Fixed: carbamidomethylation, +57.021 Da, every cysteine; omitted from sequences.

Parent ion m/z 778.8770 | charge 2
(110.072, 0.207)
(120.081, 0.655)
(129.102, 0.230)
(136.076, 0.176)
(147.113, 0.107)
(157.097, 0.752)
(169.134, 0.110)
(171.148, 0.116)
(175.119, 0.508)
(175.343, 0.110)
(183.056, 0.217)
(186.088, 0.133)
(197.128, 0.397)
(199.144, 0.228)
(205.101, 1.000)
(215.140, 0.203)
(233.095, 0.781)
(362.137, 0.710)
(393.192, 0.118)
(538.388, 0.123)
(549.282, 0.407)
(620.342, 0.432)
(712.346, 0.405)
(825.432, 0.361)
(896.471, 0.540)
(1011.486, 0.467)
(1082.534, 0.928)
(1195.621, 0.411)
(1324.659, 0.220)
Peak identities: int. GV-28 at 129.102; immonium Y at 136.076; int. GV at 157.097; y1 at 175.119; a2 at 205.101; b2 at 233.095; b3 at 362.137; y3 at 393.192; y5 at 549.282; y6 at 712.346; y7 at 825.432; y8 at 896.471; y9 at 1011.486; y10 at 1082.534; y11 at 1195.621; y12 at 1324.659
Leading candidate: TMEIADALYGVSMR
Certainty: confident
PTMs: none; Formula: C66H109N17O22S2; Explained intensity: 73%

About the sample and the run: Species: Microbacterium sp. Sample details: strain: HG3. Digestion was done with trypsin. Instrument for these spectra: Q Exactive HF.